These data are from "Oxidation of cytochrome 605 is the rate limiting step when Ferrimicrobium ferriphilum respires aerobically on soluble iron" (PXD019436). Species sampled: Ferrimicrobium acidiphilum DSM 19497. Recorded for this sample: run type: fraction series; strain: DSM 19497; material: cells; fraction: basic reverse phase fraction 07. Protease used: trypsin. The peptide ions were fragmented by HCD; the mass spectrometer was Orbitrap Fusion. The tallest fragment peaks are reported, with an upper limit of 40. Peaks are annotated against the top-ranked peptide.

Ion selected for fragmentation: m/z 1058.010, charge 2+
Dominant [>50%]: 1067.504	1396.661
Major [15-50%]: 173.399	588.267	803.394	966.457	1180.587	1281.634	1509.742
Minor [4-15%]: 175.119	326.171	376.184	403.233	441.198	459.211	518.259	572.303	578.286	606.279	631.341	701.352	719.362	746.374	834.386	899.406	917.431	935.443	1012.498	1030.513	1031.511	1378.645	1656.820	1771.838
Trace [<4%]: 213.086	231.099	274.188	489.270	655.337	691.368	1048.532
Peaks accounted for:
y9: 1067.504
y12: 1396.661
y7: 803.394
y13: 1509.742
y8: 966.457
y10: 1180.587
y11: 1281.634
b5-H2O: 588.267
y15: 1771.838
b4-H2O: 441.198
b6-H2O: 701.352
b5: 606.279
y14: 1656.820
y5: 631.341
b4: 459.211
y12-H2O: 1378.645
y4: 518.259
b8-H2O: 917.431
b6: 719.362
b3-H2O: 326.171
a5: 578.286
b8: 935.443
b9-H2O isotope: 1031.511
b7: 834.386
b9-H2O: 1030.513
y3: 403.233
y1: 175.119
y6: 746.374
y2: 274.188
b2: 231.099
b9: 1048.532
internal IDFI: 489.270
a6: 691.368
b2-H2O: 213.086
Suggested sequence: ETIDFIDTITYGDIDEVR
ID confidence: 0.99
Competing matches: -
PTMs: none | Monoisotopic mass: 2114.0055 Da | Backbone bonds with an ion: 16 of 17 | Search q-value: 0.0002 | Protein match: ER-bound oxygenase mpaB/mpaB'/Rubber oxygenase catalytic domain-containing protein (FEAC_25090, A0A0D8FU16) | Location: 57-74 | Species: Ferrimicrobium acidiphilum | Neutral mass: 2114.005 Da | Order not fixed by the main ion series: E1-T2